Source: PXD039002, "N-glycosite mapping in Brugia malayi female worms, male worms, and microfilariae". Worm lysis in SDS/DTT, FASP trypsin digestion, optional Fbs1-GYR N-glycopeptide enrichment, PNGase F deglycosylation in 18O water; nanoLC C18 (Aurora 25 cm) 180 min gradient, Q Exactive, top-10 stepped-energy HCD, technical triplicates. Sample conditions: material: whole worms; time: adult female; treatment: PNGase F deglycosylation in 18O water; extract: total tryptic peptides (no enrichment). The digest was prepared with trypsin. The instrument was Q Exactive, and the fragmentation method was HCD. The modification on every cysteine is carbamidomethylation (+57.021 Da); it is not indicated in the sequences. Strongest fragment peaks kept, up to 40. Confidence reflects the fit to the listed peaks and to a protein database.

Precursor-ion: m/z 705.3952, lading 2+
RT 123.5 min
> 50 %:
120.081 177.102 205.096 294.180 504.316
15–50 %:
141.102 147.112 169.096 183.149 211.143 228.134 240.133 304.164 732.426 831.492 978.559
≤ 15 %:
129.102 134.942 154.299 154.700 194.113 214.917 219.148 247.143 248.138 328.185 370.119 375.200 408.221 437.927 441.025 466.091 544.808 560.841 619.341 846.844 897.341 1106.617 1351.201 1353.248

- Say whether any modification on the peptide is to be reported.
  None.

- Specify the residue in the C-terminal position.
  K, that is, lysine.

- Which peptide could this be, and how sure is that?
    GFVQFVLDPIFK, probability 0.99

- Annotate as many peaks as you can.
  F immonium: 120.081
y1-H2O: 129.102
y1: 147.112
a2: 177.102
int PI-CO: 183.149
b2: 205.096
int PI: 211.143
int FV-CO: 219.148
int VQ: 228.134
int FV: 247.143
y2: 294.180
b3: 304.164
int VLD: 328.185
int FVQ: 375.200
y4: 504.316
y9-H2O^2: 544.808
y5: 619.341
y6: 732.426
y7: 831.492
y8: 978.559
y9: 1106.617

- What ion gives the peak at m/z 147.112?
  Ion: y1. m/z: 147.112. Corresponds to the last residue (K), charge 1+.

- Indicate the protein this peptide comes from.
  BMA-EEF-2 (bma-eef-2, A0A0H5S693), residues 282 to 293.